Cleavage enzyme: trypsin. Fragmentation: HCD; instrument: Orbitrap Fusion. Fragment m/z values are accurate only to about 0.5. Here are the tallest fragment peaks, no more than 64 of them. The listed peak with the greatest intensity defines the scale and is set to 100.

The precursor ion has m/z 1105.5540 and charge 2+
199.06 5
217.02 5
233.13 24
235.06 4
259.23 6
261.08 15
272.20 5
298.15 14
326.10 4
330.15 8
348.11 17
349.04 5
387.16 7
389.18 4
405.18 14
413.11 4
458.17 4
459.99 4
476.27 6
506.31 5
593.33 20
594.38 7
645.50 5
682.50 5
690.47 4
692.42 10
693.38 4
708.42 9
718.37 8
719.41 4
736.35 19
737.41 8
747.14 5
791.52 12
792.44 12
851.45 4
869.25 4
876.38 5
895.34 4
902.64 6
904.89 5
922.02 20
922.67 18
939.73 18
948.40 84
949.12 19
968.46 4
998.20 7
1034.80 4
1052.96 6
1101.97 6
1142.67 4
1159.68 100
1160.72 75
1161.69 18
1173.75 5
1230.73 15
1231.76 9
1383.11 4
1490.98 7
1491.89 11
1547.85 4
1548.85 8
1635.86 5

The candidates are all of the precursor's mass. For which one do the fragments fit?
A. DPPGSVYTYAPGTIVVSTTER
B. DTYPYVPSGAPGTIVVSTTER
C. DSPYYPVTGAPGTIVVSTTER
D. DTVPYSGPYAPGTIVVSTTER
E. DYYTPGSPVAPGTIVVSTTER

Answer: D

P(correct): 99%
Fragment ions:
| m/z | ion |
|---|---|
| 199.06 | b2-18 |
| 217.02 | b2 |
| 298.15 | b3-18 |
| 387.16 | y3-18 |
| 405.18 | y3 |
| 413.11 | b4 |
| 506.31 | y4 |
| 593.33 | y5 |
| 594.38 | y5 iso1 |
| 692.42 | y6 |
| 693.38 | y6 iso1 |
| 791.52 | y7 |
| 948.40 | y18^2 |
| 1142.67 | y11-17 |
| 1159.68 | y11 |
| 1160.72 | y11 iso1 |
| 1230.73 | y12 |
| 1231.76 | y12 iso1 |
| 1490.98 | y14 |
| 1547.85 | y15 |